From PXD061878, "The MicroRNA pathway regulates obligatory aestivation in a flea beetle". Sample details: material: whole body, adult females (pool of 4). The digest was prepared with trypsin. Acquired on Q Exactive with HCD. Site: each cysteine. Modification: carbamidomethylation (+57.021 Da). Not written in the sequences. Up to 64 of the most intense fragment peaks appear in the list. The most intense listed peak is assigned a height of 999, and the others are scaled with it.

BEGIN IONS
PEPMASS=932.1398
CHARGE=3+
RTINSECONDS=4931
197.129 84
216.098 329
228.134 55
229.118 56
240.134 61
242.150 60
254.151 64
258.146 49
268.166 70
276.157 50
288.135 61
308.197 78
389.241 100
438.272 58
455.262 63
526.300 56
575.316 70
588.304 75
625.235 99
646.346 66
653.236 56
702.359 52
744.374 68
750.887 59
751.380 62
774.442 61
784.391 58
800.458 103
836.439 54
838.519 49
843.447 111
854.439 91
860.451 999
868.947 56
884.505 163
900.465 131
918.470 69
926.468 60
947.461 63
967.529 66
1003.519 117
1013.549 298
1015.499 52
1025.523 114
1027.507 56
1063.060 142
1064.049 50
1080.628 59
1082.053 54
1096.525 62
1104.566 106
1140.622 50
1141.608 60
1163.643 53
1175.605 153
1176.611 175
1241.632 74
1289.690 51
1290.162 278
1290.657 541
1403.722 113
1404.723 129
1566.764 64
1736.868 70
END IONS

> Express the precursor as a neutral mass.
Evaluating 3 × (m/z − 1.00728) gives 2793.398 Da.

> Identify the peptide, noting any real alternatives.
SQPPLFASMVGLYIDATNDKAWLEK
Certainty: very high

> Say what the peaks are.
ion	m/z
b2	216.098
y2-H2O	258.146
y2	276.157
int MVG	288.135
int PPL	308.197
y3	389.241
int PPLF	455.262
int PPLFA	526.300
y4	575.316
y10^2	588.304
y5	646.346
y12^2	702.359
y6	774.442
y15^2	868.947
y16^2	918.470
p-NH3^3	926.468
y8	1003.519
y18^2	1027.507
y9	1104.566
y10	1175.605
y10+i	1176.611
y22^2	1241.632
y23^2	1290.162
y11	1290.657
y12	1403.722
y12+i	1404.723
y13	1566.764
y15	1736.868